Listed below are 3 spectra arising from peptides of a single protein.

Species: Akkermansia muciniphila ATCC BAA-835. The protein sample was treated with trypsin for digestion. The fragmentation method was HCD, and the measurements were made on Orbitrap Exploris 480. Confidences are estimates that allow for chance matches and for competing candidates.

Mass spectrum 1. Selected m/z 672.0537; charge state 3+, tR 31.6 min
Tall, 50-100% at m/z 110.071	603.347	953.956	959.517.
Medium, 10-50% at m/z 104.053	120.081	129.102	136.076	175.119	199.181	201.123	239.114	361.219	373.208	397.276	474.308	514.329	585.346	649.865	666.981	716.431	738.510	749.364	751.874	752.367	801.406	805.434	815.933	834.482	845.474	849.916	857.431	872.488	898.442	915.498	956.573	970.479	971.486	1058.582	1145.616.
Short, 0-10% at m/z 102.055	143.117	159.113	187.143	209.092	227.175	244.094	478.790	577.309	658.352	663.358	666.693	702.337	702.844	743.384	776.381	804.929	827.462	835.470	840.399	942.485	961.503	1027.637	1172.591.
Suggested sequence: LRKLLNMSVNEIELSVR [99%]
Identified fragments: immonium E at 102.055; immonium M at 104.053; y1 at 175.119; y3 at 361.219; y4 at 474.308; b8^2 at 478.790; b10^2 at 585.346; y5 at 603.347; b11^2 at 649.865; y6 at 716.431; y13-H2O^2 at 743.384; y7 at 845.474; y8-NH3 at 942.485; b8 at 956.573; y8 at 959.517; y9 at 1058.582; y10 at 1145.616

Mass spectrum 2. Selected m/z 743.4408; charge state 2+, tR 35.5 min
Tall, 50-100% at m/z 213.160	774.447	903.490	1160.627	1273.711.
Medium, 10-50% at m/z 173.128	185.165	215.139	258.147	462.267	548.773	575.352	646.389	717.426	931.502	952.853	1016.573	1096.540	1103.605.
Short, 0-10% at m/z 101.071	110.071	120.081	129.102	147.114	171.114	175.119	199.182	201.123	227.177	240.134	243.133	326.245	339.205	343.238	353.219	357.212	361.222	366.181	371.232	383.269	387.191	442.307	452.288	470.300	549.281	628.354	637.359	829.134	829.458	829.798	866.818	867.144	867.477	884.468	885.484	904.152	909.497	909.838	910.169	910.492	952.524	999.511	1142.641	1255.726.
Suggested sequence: VLLGSLEGAAITSVR [99%]
Identified fragments: internal LG at 171.114; internal SL-CO at 173.128; y1 at 175.119; a2 at 185.165; internal LL-CO at 199.182; internal SL at 201.123; b2 at 213.160; internal IT at 215.139; internal LL at 227.177; internal LGS-H2O at 240.134; internal LE at 243.133; internal LGS at 258.147; b3 at 326.245; internal AAIT at 357.212; y3 at 361.222; b4 at 383.269; internal GSLE at 387.191; b5-H2O at 452.288; y4 at 462.267; b5 at 470.300; y5 at 575.352; y13-H2O^2 at 628.354; y13^2 at 637.359; y6 at 646.389; y7 at 717.426; y8 at 774.447; y9-H2O at 885.484; y9 at 903.490; y10 at 1016.573; y11 at 1103.605; y12 at 1160.627; y13 at 1273.711

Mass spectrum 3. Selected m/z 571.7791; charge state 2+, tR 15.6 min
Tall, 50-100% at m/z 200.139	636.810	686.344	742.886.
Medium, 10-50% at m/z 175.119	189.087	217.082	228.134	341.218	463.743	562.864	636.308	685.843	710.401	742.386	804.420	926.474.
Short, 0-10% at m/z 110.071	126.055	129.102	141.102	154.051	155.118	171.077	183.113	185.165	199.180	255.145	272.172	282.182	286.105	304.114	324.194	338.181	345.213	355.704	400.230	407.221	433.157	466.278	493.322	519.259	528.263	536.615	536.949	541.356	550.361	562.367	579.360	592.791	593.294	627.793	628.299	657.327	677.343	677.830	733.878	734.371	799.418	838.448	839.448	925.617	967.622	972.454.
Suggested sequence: SESEMLKYR [99%]
Identified fragments: y1 at 175.119; a2 at 189.087; b2 at 217.082; b3-H2O at 286.105; b3 at 304.114; y2 at 338.181; y5^2 at 355.704; b4 at 433.157; y7^2 at 463.743; y3 at 466.278; y8-H2O^2 at 519.259; y8^2 at 528.263; y4 at 579.360; y5 at 710.401; y6 at 839.448; y7 at 926.474

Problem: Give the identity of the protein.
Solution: DNA-directed RNA polymerase subunit alpha (rpoA, B2UL53).

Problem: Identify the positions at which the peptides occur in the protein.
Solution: VLLGSLEGAAITSVR (60-74), LRKLLNMSVNEIELSVR (266-282), SESEMLKYR (302-310).

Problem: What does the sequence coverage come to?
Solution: In residues: 41 of 374, or 11%.